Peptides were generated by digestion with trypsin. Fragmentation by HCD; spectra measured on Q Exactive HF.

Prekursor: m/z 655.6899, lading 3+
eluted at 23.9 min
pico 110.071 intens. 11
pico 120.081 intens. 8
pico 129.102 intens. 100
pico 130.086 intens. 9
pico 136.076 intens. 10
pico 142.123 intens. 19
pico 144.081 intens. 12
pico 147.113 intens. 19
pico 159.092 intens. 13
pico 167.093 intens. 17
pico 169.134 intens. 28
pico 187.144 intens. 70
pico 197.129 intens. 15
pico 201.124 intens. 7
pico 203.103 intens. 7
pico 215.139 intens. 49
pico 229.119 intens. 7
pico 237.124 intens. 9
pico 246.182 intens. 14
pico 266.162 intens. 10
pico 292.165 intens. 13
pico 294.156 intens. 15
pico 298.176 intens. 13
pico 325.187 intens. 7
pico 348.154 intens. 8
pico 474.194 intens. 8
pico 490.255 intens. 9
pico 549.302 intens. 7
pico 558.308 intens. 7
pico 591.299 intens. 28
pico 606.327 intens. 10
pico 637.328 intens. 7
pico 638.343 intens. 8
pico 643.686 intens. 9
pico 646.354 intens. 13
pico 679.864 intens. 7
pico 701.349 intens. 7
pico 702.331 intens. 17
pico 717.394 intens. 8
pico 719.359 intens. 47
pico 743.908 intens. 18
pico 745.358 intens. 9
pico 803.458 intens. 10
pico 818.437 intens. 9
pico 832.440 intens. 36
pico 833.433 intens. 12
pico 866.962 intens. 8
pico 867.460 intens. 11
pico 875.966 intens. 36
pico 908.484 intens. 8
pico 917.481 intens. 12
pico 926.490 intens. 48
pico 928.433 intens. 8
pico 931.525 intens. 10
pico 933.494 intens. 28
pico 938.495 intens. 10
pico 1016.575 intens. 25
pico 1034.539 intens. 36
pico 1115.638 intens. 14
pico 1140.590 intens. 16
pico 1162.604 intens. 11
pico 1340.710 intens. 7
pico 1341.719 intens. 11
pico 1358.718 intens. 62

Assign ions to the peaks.
y1-H2O = 129.102, a2 = 187.144, y12 = 1358.718, b2 = 215.139, y16++ = 926.490, y6 = 719.359, y9 = 1034.539, y7 = 832.440, y15++ = 875.966, y5 = 591.299, y8 = 933.494, y1 = 147.113, y13++ = 743.908, y6-NH3 = 702.331, b2-H2O = 197.129, y2 = 246.182, b3-H2O = 298.176, int(YK) = 292.165, y16-H2O++ = 917.481, y12-H2O isotope = 1341.719, y10 = 1162.604, y15-NH3++ = 867.460, b8 = 931.525, immonium Y = 136.076, y4 = 490.255, y1-NH3 = 130.086, y15-H2O++ = 866.962, y12++ = 679.864, int(PVQ) = 325.187, y6-H2O = 701.349, int(EV-CO) = 201.124, int(EV) = 229.119, int(TT) = 203.103, b10-H2O++ = 558.308, y12-H2O = 1340.710

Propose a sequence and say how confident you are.
ITTYKPVQTTLQTDEVK 0.99

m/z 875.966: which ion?
The ion y15++ gives the peak at m/z 875.966; it corresponds to the last 15 residues (TYKPVQTTLQTDEVK), charge 2+.